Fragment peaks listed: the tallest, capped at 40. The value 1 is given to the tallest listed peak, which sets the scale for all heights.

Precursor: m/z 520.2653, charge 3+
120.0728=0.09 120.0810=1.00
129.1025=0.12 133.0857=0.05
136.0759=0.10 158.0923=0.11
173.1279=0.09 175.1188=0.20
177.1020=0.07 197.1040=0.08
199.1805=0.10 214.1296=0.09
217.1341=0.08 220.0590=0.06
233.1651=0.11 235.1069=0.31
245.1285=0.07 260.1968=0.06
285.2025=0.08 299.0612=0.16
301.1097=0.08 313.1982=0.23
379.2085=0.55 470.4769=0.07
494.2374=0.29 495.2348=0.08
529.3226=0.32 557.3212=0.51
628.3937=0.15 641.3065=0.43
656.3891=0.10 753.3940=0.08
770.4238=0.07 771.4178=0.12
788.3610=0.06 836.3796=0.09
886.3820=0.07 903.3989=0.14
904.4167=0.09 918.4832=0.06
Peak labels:
m/z 120.0810: immonium F
m/z 158.0923: y1-NH3
m/z 175.1188: y1
m/z 197.1040: b2-NH3
m/z 214.1296: b2
m/z 217.1341: internal PF-CO
m/z 245.1285: internal PF
m/z 285.2025: a3
m/z 313.1982: b3
m/z 379.2085: y3
m/z 494.2374: y4
m/z 529.3226: a5
m/z 557.3212: b5
m/z 628.3937: a6
m/z 641.3065: y5
m/z 656.3891: b6
m/z 771.4178: b7
m/z 886.3820: y7-NH3
m/z 903.3989: y7
m/z 918.4832: b8
Putative peptide: GRVPFVN(deam)FFDGFR (very strong, 99%)
Molecular formula: C75H103N19O18
Calculated monoisotopic mass: 1557.7728 Da
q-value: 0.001
Observed mass: 1557.774 Da
Order not fixed by the main ion series: G1-R2, P4-F5, G11-F12

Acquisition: Recorded for this sample: organism: Clostridium kluyveri-dominated enrichment culture; material: cell pellet; medium: mineral medium. Protease: trypsin. MS2 spectra: HCD, acquired on Q Exactive.